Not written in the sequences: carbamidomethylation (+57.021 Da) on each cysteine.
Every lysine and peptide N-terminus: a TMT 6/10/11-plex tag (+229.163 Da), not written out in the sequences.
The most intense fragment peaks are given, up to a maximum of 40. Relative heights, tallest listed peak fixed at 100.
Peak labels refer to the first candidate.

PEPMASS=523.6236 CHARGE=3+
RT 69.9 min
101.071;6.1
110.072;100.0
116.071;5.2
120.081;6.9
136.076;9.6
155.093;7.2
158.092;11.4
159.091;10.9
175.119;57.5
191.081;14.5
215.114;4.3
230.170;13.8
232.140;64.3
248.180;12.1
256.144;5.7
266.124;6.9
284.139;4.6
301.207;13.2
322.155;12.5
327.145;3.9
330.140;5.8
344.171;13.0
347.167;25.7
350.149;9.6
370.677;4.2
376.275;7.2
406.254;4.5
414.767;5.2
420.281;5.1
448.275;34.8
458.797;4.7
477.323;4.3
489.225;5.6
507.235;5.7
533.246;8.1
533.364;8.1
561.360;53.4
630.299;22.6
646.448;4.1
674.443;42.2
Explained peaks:
101.07	Q immonium
110.07	H immonium
120.08	F immonium
158.09	y1-NH3
159.09	W immonium
175.12	y1
215.11	y2-NH3
230.17	tag ion
232.14	y2
256.14	internal PW-CO
266.12	internal HQ
284.14	internal PW
301.21	b1
330.14	y3-NH3
347.17	y3
406.25	b5^2
420.28	a2
448.28	b2
533.25	y4
533.36	a3
561.36	b3
630.30	y5
646.45	a4
674.44	b4
Proposed sequence: AFLLHQPWN(deam)GR 0.99
PTMs: deamidation on N9 | Elemental formula: C71[13C]4H110N19[15N]O17 | Calculated monoisotopic mass: 1567.8462 Da | Matched intensity: 81% | From protein: WD repeat-containing protein 11 (Wdr11, Q8K1X1) | Organism: Mus musculus | Residues the ladder does not order: none

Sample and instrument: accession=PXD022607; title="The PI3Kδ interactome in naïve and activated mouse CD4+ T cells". The analysed material came from Mus musculus. The sample: material: CD4+ T cell blasts; extract: streptavidin affinity purification; mixed: p110δ-AviTag vs control pull-down, unstimulated vs TCR-stimulated. The protein sample was treated with trypsin for digestion. The measurements used Q Exactive Plus as the mass spectrometer and HCD for fragmentation.